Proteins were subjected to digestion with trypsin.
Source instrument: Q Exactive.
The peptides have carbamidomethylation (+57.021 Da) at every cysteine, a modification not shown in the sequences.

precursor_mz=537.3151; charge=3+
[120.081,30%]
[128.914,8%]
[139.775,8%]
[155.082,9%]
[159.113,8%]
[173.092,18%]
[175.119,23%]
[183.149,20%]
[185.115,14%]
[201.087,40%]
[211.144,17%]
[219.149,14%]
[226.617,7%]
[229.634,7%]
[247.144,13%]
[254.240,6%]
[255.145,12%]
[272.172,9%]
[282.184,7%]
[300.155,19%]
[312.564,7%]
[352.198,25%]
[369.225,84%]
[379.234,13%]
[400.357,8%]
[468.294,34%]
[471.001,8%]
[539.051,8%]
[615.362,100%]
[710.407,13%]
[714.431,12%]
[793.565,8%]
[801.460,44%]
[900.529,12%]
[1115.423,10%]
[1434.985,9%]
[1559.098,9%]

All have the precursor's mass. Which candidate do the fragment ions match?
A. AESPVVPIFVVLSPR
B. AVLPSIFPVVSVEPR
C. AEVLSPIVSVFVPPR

Answer: C
Matched b and y ions stand at 3 for A, 2 for B and 12 for C.

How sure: 99%
Explained peaks:
imm(F)	120.081
a2	173.092
y1	175.119
internal PI-CO	183.149
y3^2	185.115
b2	201.087
internal PI	211.144
internal VF-CO	219.149
internal VF	247.144
y2-NH3	255.145
y2	272.172
b3	300.155
y3-NH3	352.198
y3	369.225
y4	468.294
y5	615.362
b7	710.407
y6	714.431
y7	801.460
y8	900.529